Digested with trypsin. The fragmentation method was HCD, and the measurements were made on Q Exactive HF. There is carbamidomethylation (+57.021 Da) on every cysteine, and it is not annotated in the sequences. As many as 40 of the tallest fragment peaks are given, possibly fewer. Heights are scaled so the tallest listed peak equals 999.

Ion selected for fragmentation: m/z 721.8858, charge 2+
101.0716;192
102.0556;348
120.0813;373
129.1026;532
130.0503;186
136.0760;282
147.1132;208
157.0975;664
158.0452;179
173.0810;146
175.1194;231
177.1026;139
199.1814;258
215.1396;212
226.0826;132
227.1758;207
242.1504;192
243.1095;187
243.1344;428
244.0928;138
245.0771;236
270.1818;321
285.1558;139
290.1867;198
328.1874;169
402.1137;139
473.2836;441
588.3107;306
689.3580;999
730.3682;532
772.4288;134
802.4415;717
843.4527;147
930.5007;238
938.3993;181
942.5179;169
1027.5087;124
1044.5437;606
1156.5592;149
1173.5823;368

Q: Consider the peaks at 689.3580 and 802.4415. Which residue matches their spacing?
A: Between the peaks lies a gap of 113.0835, matching leucine or isoleucine (L/I), for which the residue mass is 113.0841.

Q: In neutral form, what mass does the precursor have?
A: 1441.757 Da, from (m/z − 1.00728) × 2.

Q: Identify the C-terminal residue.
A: Arginine, symbol R.

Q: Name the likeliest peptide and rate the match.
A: [Carbamyl]-LLENQLTDANIR - fairly confident

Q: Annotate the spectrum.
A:
ion	m/z
immonium Q	101.0716
immonium E	102.0556
a1	129.1026
b1	157.0975
y1	175.1194
internal LT	215.1396
internal EN-H2O	226.0826
internal QL	242.1504
internal NQ	243.1095
internal LE	243.1344
internal EN	244.0928
b2	270.1818
y4	473.2836
y5	588.3107
y6	689.3580
y7	802.4415
y8	930.5007
y9-NH3	1027.5087
y9	1044.5437
y10-NH3	1156.5592
y10	1173.5823

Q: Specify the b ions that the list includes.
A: b1 and b2.

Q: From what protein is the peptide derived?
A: Myosin-10-like (LOC116307794, A0A6P8J216, Actinia tenebrosa), residues 1244 to 1255.

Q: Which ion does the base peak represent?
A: What appears at m/z 689.3580 is y6, namely the last 6 residues (TDANIR), charge 1+.

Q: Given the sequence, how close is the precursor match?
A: Computed m/z 721.8835, giving +3.1 ppm error.